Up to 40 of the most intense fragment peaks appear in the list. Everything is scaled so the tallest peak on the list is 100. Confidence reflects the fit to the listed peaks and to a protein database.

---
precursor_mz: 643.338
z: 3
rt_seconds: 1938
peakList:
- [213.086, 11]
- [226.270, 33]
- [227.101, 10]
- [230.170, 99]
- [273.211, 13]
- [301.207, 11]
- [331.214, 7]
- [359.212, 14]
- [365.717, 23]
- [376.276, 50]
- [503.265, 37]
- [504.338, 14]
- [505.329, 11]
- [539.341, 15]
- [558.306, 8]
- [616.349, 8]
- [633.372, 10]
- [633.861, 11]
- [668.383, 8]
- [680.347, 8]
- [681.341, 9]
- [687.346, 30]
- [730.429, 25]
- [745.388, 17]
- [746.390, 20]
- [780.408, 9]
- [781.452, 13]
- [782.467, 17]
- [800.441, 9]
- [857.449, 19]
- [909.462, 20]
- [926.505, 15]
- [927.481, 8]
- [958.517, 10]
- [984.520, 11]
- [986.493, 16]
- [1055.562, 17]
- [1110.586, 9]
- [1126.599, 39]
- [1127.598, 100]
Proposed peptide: [+229.1629]-QEAELGEPDPEQK[+229.1629] (confidence 98%)
Modified residues: a TMT 6/10/11-plex tag on the N-terminus and a TMT 6/10/11-plex tag on K13; Cleavages seen: 9 of 12; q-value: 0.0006; Taxon: Homo sapiens
Peaks accounted for: {"cleaved tag": 230.170, "y4^2+": 365.717, "y1": 376.276, "y2": 504.338, "b3": 558.306, "y3-NH3": 616.349, "y3": 633.372, "b4": 687.346, "y4": 730.429, "b5": 800.441, "b6": 857.449, "b7": 986.493}

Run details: The sample was obtained from Homo sapiens. Recorded for this sample: strain: SaOS-2; material: osteosarcoma cells; tmt mix: MST4 overexpression and empty vector control, three replicates each. Proteins were subjected to digestion with trypsin. Setup: Orbitrap Fusion, HCD.